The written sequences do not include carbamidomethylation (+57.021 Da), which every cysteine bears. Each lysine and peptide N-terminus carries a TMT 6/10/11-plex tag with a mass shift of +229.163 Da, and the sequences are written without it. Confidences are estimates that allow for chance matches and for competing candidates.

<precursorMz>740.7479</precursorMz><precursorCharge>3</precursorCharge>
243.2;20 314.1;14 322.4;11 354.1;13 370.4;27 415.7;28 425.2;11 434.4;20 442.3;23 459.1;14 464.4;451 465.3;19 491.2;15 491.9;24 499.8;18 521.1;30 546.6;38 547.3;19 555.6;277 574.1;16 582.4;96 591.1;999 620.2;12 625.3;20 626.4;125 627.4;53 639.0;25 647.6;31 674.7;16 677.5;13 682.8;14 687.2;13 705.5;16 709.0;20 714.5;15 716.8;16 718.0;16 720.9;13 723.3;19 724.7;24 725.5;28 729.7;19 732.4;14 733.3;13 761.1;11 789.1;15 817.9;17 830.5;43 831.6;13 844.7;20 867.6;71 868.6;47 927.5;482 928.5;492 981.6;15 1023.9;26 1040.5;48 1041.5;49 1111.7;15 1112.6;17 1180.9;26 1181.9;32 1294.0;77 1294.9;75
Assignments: {"y6(2+)": 415.7, "y7(2+)": 464.4, "y8(2+)": 521.1, "b8-H2O(2+)": 546.6, "b3 or b8(2+)": 555.6, "b9(2+)": 591.1, "b4": 626.4, "b4 M+1": 627.4, "b10(2+)": 647.6, "y6": 830.5, "y6 M+1": 831.6, "b6": 867.6, "b6 M+1": 868.6, "y7": 927.5, "b16(2+)": 1023.9, "y8": 1040.5, "b9": 1180.9, "b10": 1294.0, "b10 M+1": 1294.9}
Suggested sequence: VILALQNQAIPPNCHFR
Reliability: 99%
Modifications: only the fixed ones
Elemental formula: C97[13C]4H163N28[15N]O25S
Monoisotopic mass: 2219.2200 Da
Matched intensity: 68%
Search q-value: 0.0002
Source protein: Narbonolide/10-deoxymethynolide synthase PikA1 (PAPYR_8948, A0ABQ8U9J5)
Protein positions: 5561-5577
Measured neutral mass: 2219.222 Da
Order not fixed by the main ion series: V1-A4, L5-Q6, N7-A9, P12-F16

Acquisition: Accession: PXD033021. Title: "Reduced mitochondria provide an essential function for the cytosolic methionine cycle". Organism(s): Paratrimastix pyriformis. Sample details: material: cells; tmt channels: differential centrifugation subcellular fractions (LOPIT). Peptides were generated by digestion with trypsin. Mass spectrometer: Orbitrap Fusion. Fragmentation method: CID. Fragment masses are of low resolution, good to about 0.5 m/z.